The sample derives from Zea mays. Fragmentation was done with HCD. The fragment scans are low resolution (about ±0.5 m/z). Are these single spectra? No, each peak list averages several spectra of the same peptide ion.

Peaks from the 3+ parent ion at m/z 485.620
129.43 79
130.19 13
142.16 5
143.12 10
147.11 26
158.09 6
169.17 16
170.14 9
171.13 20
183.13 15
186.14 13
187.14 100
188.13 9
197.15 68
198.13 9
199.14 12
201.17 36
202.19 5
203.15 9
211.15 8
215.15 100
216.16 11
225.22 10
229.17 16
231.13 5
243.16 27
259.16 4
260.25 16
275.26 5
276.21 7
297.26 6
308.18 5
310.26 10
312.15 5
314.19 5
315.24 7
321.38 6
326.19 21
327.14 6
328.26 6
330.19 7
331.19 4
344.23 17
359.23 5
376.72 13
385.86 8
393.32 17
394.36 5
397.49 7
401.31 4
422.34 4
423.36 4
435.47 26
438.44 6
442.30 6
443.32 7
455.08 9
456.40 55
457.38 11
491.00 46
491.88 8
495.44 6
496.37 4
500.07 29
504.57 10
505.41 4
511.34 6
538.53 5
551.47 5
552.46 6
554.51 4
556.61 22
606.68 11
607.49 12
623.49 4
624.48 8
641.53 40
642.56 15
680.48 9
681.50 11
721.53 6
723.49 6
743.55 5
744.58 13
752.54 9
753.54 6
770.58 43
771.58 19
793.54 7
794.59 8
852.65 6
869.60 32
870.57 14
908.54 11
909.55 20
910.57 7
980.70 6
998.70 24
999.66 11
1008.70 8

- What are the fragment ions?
  a2 (215.15) | y4 (456.40) | y7 (770.58) | y6 (641.53) | y8 (869.60) | y9++ (500.07) | b2 (243.16) | y1 (147.11) | y8++ (435.47) | y9 (998.70) | y10++ (556.61) | b3-H2O (326.19) | y7 13C (771.58) | b3 (344.23) | y2 (260.25) | y6 13C (642.56) | y8 13C (870.57) | b2-H2O (225.22) | y7-H2O (752.54) | y7++ (385.86) | y6-NH3 (624.48) | y6++ (321.38) | y3 (359.23)

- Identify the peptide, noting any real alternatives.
  EITLEVEGKPVLK
Estimated confidence: very high, 99%

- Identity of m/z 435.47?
  That peak, m/z 435.47, is y8++: the last 8 residues (VEGKPVLK), charge 2+.

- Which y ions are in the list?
  y1, y2, y3, y4, y6, y7, y8, y9 and y10.